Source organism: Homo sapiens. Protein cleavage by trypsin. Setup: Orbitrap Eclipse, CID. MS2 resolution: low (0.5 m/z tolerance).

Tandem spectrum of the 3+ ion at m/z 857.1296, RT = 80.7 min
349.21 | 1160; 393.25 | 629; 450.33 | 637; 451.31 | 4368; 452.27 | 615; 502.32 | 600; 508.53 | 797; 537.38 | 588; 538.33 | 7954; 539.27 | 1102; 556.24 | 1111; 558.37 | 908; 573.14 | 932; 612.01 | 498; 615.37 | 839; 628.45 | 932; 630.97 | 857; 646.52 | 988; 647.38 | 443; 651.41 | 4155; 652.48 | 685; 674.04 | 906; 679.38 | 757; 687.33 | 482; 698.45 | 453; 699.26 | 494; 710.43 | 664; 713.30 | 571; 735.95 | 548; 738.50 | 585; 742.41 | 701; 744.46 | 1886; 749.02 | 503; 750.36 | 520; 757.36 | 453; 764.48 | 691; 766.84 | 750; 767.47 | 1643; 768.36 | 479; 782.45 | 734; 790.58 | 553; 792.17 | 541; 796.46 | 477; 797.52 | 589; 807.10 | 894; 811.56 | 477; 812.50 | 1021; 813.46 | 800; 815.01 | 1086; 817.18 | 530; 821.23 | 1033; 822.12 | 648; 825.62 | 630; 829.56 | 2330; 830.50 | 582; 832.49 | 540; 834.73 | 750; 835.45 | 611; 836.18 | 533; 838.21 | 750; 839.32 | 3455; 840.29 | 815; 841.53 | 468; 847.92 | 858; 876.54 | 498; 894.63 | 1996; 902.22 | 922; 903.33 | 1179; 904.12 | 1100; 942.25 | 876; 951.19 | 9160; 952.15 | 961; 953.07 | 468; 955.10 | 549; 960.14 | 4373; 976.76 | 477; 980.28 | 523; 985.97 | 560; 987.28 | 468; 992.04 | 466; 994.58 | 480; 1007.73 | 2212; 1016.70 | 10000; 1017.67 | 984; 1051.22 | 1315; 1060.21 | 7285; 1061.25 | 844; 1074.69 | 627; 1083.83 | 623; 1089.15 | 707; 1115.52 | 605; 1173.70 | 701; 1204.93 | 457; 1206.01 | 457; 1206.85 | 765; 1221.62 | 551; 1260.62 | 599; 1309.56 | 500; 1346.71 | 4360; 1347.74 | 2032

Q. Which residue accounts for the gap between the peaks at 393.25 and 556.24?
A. The gap is 162.99, which matches tyrosine (Y), residue mass 163.06.

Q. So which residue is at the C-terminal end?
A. K = lysine.

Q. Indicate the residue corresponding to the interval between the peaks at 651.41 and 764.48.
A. Gap of 113.07 observed, consistent with residue mass 113.08 for leucine or isoleucine (L/I).

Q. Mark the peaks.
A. y1 451.31, y2 538.33, y3 651.41, y4 764.48, y6 994.58, y14²⁺ 902.22, y17²⁺ 1089.15, b4 393.25, b5 556.24, b7 767.47, b11 1173.70, b13²⁺ 687.33, b17²⁺ 903.33, b18²⁺ 960.14, b19²⁺ 1016.70, b20²⁺ 1060.21, b17-H2O²⁺ 894.63, b18-H2O²⁺ 951.19, b20-H2O²⁺ 1051.22, y16²⁺ or b19-H2O²⁺ 1007.73, y1 iso1 452.27, y2 iso1 539.27, y3 iso1 652.48, b7 iso1 768.36

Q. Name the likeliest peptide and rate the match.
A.
1. TAGYYPNPPLVLSSDETLISK(tmtpro) | very high

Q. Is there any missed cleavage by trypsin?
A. No missed cleavages.